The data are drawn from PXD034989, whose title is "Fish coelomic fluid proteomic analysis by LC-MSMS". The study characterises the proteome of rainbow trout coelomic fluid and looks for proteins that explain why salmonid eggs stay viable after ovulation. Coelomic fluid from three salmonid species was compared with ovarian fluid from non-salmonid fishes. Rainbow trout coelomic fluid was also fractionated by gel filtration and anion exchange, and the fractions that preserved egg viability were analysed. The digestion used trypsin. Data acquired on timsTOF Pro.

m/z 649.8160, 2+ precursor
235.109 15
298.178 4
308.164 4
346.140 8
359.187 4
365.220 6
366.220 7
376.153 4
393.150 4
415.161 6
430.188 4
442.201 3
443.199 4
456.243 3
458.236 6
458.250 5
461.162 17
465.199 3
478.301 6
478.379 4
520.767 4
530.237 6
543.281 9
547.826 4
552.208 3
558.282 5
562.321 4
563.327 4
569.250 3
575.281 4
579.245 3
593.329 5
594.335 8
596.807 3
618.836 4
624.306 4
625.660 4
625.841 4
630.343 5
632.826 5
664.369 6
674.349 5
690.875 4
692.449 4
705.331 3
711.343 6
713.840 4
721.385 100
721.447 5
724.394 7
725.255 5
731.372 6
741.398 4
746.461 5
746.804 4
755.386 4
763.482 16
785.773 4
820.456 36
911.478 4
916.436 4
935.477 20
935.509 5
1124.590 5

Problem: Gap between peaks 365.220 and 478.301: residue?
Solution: With a residue mass of 113.084, leucine or isoleucine (L/I) matches the gap of 113.081.

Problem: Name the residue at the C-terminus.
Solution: Lysine [K].

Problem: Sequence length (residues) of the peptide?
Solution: It contains 12 residues.

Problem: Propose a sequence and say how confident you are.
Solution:
  ESFDVGADIFAK (99%)

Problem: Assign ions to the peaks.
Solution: 721.39 -> y7, 820.46 -> y8, 935.48 -> y9, 461.16 -> b4-H2O, 235.11 -> int. SF, 346.14 -> b3-H2O, 664.37 -> y6, 478.30 -> y4, 365.22 -> y3, 593.33 -> y5

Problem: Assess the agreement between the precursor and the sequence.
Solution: The calculated m/z is 649.8168, so the error is -1.2 ppm.